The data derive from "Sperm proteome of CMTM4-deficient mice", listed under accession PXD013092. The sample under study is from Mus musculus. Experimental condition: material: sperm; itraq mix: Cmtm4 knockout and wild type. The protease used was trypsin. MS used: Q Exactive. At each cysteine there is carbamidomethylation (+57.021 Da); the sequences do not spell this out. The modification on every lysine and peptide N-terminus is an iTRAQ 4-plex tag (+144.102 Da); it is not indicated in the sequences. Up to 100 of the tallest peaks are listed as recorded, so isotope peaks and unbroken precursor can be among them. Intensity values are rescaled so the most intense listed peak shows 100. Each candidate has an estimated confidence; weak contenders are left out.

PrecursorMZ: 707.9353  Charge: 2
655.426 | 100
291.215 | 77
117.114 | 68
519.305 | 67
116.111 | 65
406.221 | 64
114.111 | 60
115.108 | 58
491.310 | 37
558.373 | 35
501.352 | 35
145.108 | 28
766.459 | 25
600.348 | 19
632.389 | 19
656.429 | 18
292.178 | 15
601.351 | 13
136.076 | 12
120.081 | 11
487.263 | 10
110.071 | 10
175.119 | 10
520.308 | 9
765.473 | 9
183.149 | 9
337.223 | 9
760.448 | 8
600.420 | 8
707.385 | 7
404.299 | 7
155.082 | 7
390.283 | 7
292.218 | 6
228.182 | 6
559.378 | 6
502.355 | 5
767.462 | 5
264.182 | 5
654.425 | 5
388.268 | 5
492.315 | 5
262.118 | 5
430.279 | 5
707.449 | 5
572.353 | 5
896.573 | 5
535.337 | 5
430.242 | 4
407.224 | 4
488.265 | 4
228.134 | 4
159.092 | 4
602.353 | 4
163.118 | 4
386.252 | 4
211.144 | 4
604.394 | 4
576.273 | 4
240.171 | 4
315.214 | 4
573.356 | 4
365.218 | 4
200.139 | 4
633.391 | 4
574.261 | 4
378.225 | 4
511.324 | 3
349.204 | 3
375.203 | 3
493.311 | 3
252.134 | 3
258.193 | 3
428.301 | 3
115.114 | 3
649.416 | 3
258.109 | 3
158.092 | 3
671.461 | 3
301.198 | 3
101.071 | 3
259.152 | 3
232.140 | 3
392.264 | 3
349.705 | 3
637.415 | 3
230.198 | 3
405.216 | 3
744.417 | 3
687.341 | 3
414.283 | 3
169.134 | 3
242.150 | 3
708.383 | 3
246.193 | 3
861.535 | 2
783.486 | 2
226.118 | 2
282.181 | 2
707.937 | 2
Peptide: FNIIQPGPIK - confident
Formula: C62[13C]6H111N15[15N]2O15; Calculated mass: 1413.8588 Da; Precursor error: -1.9 ppm; Intensity explained: 77%; Bonds covered: 9 of 9; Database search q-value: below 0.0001; Species: Mus musculus; Observed mass: 1413.856 Da; Order taken from the database: none
Fragment ions:
mz,ion
291.215,y1
404.299,y2
501.352,y3
558.373,y4
655.426,y5
783.486,y6
896.573,y7
292.178,b1
406.221,b2
519.305,b3
632.389,b4
760.448,b5
766.459,y6-NH3
264.182,a1
378.225,a2
491.310,a3
604.394,a4
707.937,precursor(2+)
155.082,PG internal
183.149,PI-CO internal
200.139,NI-CO internal
211.144,PI internal
226.118,QP internal
228.134,NI internal
242.150,IQ internal
252.134,PGP internal
365.218,PGPI internal
101.071,Imm-Q
120.081,Imm-F
145.108,whole tag
114.111,tag reporter
115.108,tag reporter
115.114,tag reporter
116.111,tag reporter
117.114,tag reporter
292.218,y1 isotope
407.224,b2 isotope
492.315,a3 isotope
502.355,y3 isotope
520.308,b3 isotope
559.378,y4 isotope
633.391,b4 isotope
656.429,y5 isotope
767.462,y6-NH3 isotope